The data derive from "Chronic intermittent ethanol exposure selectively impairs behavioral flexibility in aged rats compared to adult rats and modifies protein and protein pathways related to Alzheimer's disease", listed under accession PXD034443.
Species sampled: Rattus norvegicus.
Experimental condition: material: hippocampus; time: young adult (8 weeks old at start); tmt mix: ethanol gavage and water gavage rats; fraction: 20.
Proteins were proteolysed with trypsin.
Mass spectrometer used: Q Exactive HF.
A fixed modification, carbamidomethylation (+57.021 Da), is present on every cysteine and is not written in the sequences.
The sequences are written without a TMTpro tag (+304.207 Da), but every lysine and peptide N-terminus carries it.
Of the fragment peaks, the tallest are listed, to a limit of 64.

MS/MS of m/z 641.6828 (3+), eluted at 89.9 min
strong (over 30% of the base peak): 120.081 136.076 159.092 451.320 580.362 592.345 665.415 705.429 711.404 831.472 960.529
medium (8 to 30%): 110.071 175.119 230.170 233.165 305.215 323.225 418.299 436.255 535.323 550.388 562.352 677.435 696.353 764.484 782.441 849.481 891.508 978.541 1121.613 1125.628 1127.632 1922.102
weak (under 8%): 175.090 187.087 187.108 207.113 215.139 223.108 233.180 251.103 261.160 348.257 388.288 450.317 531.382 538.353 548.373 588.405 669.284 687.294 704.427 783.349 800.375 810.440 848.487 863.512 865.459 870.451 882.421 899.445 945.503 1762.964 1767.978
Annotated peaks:
- 451.320: y1
- 580.362: y2
- 711.404: y3
- 782.441: y4
- 945.503: y5
- 436.255: b1
- 535.323: b2
- 592.345: b3
- 705.429: b4
- 891.508: b5
- 978.541: b6
- 562.352: y2-H2O
- 960.529: b6-H2O
- 677.435: a4
- 863.512: a5
- 223.108: int. SY-CO
- 251.103: int. SY
- 136.076: imm. Y
- 159.092: imm. W
- 305.215: tag ion
Interpretation: MVGLWSYAMEK (almost certain)
Chemical formula: C76[13C]14H141N15[15N]4O22S2 | Calculated mass: 1922.0291 Da | Explained intensity: 58% | Backbone bonds with an ion: 10 of 10 | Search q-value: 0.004 | Cleavage: one end was not made by the enzyme